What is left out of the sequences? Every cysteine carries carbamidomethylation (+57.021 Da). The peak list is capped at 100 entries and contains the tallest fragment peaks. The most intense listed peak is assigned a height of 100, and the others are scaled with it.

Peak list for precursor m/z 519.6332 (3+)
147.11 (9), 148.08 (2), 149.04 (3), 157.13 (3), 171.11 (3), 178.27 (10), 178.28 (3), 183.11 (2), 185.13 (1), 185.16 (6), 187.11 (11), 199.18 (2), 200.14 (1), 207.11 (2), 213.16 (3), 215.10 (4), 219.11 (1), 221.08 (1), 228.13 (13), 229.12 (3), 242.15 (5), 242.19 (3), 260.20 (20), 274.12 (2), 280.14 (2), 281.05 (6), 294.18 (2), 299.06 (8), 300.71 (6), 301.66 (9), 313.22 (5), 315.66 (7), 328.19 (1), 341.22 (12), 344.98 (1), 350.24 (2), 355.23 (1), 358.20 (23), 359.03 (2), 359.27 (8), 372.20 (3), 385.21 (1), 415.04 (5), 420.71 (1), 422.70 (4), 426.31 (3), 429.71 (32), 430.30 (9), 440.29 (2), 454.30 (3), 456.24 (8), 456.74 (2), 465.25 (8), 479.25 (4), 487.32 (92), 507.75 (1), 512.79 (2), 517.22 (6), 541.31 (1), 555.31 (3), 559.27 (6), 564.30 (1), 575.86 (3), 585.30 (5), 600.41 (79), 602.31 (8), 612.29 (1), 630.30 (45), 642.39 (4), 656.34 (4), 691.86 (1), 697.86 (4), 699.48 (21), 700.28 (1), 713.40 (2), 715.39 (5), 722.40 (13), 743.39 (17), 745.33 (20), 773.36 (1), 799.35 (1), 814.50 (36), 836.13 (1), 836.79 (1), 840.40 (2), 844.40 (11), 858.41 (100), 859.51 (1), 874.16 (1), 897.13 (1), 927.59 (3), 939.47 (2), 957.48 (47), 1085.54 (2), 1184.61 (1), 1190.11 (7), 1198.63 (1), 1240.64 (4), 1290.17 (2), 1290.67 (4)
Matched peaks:
147.11 → y1
260.20 → y2
359.27 → y3
430.30 → y4
487.32 → y5
600.41 → y6
300.71 → y6++
699.48 → y7
350.24 → y7++
814.50 → y8
927.59 → y9
642.39 → y12++
722.40 → y13++
274.12 → b2
559.27 → b4
280.14 → b4++
630.30 → b5
315.66 → b5++
743.39 → b6
372.20 → b6++
858.41 → b7
429.71 → b7++
957.48 → b8
479.25 → b8++
564.30 → b10++
1198.63 → b11
242.19 → y2-H2O
713.40 → y13-H2O++
612.29 → b5-H2O
840.40 → b7-H2O
420.71 → b7-H2O++
939.47 → b8-H2O
602.31 → a5
715.39 → a6
157.13 → int(AL-CO)
171.11 → int(LG)
185.13 → int(AL)
185.16 → int(VL-CO)
187.11 → int(DV-CO)
213.16 → int(VL)
215.10 → int(DV)
228.13 → int(GAV)
229.12 → int(LD)
242.15 → int(LGA)
328.19 → int(LDV)
341.22 → int(VLGA)
385.21 → int(DVLG)
517.22 → int(CREA)
Shortlist:
- LCREALDVLGAVLK (confident, 99%)
Modifications: only the fixed ones
Theoretical neutral mass: 1555.8756 Da
Error: +1.4 ppm
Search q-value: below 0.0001
Source protein: Small ribosomal subunit protein mS27 (MRPS27, Q92552)
Observed mass: 1555.878 Da

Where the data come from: The study's record names Homo sapiens and Mus musculus. Experimental condition: genotype: JMJD5 wild type. Protein digestion was performed with trypsin. Measured on Orbitrap Fusion Lumos (HCD).